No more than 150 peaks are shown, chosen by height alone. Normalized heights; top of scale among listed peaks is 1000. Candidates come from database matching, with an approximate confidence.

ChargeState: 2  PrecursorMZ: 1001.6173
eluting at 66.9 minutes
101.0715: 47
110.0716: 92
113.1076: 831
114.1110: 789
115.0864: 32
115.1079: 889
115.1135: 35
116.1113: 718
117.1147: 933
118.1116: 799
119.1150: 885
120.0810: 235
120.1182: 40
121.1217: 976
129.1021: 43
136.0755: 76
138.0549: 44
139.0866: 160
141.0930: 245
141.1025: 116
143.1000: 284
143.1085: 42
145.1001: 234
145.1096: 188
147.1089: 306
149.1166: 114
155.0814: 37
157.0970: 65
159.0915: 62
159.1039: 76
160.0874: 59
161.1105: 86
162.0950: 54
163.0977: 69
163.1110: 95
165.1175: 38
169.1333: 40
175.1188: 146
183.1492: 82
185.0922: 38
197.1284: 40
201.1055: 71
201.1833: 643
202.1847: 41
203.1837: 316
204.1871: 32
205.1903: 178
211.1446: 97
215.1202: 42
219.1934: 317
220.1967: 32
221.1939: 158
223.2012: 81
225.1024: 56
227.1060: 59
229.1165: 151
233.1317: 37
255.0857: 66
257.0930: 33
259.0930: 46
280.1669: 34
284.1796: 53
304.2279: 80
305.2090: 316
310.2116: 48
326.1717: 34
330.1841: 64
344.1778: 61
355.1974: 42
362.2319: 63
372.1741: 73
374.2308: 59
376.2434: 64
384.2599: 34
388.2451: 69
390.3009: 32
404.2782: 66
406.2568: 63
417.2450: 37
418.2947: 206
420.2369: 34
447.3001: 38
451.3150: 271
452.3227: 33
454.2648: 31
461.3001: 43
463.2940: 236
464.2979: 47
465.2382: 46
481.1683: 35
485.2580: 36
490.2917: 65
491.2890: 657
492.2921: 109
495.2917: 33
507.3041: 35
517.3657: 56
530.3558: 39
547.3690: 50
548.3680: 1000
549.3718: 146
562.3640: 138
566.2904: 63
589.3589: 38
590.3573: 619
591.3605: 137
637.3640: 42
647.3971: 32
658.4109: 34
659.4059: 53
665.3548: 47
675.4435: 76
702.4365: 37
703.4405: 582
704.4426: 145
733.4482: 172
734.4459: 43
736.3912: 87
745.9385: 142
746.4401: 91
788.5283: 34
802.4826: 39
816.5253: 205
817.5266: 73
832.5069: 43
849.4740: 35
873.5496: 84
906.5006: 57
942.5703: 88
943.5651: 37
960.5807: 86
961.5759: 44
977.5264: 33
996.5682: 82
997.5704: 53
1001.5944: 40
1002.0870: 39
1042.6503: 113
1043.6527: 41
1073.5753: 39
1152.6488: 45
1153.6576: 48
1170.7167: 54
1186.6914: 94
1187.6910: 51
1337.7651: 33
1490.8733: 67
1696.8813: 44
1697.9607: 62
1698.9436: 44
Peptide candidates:
- [iTRAQ8plex]-WVLIGSPLVGQPK[iTRAQ8plex] | 99%
Mods: an iTRAQ 8-plex tag on the N-terminus and an iTRAQ 8-plex tag on K13
Molecular formula: C81[13C]14H156N22[15N]2O22
Monoisotopic mass: 2001.2236 Da
Share of listed intensity explained: 61%
Species: Homo sapiens
Stretches of unproven order: P7-L8, G10-Q11
Fragment matches: 101.0715 = imm Q, 113.1076 = tag reporter, 114.1110 = tag reporter, 115.1079 = tag reporter, 115.1135 = tag reporter, 116.1113 = tag reporter, 117.1147 = tag reporter, 118.1116 = tag reporter, 119.1150 = tag reporter, 120.1182 = tag reporter, 121.1217 = tag reporter, 159.0915 = imm W, 305.2090 = whole tag, 310.2116 = PLV internal, 355.1974 = IGSP internal, 451.3150 = y1, 452.3227 = y1 M+1, 463.2940 = a1, 464.2979 = a1 M+1, 491.2890 = b1, 492.2921 = b1 M+1, 495.2917 = PLVGQ internal, 530.3558 = y2-H2O, 548.3680 = y2, 549.3718 = y2 M+1, 562.3640 = a2, 590.3573 = b2, 591.3605 = b2 M+1, 658.4109 = y3-H2O, 659.4059 = y3-NH3, 675.4435 = a3, 703.4405 = b3, 704.4426 = b3 M+1, 733.4482 = y4, 734.4459 = y4 M+1, 788.5283 = a4, 816.5253 = b4, 817.5266 = b4 M+1, 832.5069 = y5, 873.5496 = b5, 942.5703 = b6-H2O, 943.5651 = b6-H2O M+1, 960.5807 = b6, 961.5759 = b6 M+1, 1042.6503 = y7, 1043.6527 = y7 M+1, 1170.7167 = b8, 1186.6914 = y9, 1187.6910 = y9 M+1

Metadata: Sample species: Homo sapiens. Sample conditions: material: uterosacral ligament connective tissue. Proteolysis: trypsin. Spectra from Q Exactive.